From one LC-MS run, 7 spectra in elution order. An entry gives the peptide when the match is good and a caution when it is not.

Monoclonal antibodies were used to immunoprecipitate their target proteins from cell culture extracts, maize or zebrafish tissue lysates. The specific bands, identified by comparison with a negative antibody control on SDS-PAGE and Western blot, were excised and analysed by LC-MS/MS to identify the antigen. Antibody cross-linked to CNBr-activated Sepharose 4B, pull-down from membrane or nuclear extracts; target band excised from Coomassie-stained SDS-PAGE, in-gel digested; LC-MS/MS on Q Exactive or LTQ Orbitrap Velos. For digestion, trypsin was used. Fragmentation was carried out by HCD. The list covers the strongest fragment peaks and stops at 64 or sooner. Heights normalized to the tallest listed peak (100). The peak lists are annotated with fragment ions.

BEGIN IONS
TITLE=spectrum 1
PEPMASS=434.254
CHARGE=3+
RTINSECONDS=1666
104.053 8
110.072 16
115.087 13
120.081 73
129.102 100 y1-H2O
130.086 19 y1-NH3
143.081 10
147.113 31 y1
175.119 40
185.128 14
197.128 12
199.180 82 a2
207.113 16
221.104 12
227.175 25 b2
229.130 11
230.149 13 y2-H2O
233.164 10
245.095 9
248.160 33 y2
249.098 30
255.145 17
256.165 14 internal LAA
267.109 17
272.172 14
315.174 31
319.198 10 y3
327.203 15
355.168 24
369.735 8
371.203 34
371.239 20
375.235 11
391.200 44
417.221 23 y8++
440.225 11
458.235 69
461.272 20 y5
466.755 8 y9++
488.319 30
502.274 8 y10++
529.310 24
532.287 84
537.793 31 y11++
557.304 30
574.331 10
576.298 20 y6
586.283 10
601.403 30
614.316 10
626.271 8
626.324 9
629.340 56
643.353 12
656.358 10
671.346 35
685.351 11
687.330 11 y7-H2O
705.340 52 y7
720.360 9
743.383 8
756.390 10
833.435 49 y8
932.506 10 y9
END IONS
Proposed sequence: LLAAVKEDAAATK
Match confidence: high
Elemental formula: C57H101N15O19
Explained intensity: 36%
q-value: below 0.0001
Organism: Homo sapiens

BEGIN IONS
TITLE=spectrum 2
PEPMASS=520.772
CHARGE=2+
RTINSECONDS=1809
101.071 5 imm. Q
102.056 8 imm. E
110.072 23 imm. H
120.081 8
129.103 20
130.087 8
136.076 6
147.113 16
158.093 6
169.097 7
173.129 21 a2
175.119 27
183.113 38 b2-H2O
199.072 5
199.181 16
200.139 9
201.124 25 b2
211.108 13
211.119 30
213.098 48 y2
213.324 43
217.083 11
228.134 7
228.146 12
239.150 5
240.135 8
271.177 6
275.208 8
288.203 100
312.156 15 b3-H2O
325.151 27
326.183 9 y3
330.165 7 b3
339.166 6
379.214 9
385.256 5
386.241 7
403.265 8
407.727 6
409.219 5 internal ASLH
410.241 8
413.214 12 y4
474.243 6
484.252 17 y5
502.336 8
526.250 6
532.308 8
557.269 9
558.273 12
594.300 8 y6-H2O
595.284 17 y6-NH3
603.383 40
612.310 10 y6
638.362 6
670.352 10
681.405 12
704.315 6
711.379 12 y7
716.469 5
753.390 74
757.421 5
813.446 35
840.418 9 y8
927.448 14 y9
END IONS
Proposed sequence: LSEVQASLHG
Match confidence: high
Elemental formula: C44H73N13O16
Explained intensity: 30%
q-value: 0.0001
Organism: Homo sapiens

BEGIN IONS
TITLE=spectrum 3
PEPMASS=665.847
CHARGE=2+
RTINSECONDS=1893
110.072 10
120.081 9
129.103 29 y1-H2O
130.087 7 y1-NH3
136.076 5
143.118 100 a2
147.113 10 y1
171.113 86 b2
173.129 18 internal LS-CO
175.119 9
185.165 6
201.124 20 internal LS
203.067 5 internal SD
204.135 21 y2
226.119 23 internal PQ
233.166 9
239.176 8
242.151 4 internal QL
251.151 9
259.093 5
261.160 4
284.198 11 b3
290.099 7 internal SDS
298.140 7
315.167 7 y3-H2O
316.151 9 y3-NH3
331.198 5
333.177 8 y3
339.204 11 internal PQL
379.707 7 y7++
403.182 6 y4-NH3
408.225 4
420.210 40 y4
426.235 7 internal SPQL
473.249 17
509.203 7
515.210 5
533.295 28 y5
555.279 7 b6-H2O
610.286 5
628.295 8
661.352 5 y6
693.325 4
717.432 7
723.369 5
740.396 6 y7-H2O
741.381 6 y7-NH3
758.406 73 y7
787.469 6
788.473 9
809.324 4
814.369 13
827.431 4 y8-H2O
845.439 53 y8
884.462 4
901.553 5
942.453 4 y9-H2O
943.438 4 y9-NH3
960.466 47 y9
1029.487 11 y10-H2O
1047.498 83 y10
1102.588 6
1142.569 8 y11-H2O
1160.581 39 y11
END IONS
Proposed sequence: AVLSDSPQLSEGK
Match confidence: high
Elemental formula: C56H95N15O22
Explained intensity: 81%
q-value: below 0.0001
Organism: Homo sapiens

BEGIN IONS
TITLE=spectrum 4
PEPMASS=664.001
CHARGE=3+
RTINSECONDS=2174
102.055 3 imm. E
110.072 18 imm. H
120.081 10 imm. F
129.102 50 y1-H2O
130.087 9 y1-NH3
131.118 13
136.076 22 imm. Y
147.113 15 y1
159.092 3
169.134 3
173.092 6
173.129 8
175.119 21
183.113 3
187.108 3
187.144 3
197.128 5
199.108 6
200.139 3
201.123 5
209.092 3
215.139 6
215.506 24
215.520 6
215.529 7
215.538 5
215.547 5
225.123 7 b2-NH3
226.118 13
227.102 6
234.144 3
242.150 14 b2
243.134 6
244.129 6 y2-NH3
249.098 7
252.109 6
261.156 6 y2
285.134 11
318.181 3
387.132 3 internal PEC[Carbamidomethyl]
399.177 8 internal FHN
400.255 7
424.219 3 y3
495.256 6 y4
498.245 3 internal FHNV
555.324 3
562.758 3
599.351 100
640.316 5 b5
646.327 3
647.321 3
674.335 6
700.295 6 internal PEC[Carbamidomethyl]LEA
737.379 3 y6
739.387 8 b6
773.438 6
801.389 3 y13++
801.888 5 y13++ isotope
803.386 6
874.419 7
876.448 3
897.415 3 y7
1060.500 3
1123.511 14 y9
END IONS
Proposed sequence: LQFHNVKPEC[Carbamidomethyl]LEAYNK
Match confidence: high
Elemental formula: C89H136N24O26S
Explained intensity: 41%

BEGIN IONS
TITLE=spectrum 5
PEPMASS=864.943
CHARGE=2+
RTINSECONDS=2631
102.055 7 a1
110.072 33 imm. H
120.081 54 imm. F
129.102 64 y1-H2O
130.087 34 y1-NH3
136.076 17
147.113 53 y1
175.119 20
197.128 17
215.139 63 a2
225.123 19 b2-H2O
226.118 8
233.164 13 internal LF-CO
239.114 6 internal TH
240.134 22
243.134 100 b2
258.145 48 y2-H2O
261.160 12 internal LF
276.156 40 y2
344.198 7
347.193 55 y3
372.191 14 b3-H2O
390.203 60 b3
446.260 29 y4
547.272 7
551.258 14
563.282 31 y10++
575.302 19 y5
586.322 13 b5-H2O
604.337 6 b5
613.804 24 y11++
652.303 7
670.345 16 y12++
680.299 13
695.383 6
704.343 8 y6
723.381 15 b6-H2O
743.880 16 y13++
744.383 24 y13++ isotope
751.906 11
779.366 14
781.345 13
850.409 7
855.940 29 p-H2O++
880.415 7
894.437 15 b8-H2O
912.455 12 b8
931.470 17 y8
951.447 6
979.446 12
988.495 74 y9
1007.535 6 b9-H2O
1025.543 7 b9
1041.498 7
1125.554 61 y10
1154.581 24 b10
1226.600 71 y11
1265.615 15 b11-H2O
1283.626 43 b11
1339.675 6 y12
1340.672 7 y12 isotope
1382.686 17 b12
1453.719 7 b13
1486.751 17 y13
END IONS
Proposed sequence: ELFLTHGNLEEVAEK
Match confidence: high
Elemental formula: C77H121N19O26
Explained intensity: 86%
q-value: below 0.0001
Organism: Homo sapiens

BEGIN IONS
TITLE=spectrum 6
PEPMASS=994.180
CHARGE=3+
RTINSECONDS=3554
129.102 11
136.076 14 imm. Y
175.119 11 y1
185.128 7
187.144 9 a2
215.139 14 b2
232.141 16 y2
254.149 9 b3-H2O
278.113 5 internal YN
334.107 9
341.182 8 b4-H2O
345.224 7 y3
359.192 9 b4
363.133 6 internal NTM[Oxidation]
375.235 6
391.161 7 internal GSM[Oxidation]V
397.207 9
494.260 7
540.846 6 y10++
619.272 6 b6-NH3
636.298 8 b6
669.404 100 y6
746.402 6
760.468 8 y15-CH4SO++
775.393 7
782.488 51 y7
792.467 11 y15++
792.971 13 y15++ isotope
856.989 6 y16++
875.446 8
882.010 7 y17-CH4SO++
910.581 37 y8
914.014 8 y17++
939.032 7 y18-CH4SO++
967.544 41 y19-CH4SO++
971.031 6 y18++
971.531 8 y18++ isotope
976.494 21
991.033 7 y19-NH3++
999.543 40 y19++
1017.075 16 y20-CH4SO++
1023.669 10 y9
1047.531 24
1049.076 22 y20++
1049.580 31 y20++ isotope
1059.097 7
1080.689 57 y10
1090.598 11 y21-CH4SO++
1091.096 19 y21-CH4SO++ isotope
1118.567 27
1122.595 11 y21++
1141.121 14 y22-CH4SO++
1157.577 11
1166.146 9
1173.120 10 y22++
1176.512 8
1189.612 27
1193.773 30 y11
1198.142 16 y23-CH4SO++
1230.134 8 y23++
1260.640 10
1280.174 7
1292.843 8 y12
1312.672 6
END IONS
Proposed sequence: LTGSYNTM[Oxidation]VGNNEGSM[Oxidation]VLGLKLPNLLGR
Match confidence: high
Elemental formula: C127H214N36O42S2
Explained intensity: 77%
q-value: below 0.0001
Organism: Homo sapiens

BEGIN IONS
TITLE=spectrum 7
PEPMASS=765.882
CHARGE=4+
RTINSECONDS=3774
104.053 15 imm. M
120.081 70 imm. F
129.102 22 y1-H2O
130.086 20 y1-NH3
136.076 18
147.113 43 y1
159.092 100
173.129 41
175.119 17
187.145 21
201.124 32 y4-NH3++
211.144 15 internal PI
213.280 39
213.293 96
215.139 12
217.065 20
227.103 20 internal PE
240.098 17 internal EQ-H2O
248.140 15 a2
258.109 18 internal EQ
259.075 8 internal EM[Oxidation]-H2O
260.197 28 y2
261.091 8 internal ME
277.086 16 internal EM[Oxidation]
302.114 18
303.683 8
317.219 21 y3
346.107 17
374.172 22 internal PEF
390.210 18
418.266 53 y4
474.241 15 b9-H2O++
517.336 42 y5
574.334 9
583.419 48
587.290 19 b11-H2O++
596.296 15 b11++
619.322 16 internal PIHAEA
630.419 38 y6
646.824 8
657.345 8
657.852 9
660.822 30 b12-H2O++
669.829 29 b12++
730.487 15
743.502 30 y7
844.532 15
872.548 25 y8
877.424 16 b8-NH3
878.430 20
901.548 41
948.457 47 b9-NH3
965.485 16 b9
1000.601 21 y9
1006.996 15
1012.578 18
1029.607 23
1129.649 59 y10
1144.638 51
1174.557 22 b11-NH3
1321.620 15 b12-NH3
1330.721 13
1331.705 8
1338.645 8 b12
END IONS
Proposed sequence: QFAPIHAEAPEFMEM[Oxidation]SVEQEILVTGIK
Match confidence: low
Other candidates: QFAPIHAEAPEFM[Oxidation]EMSVEQEILVTGIK (low)
Organism: Homo sapiens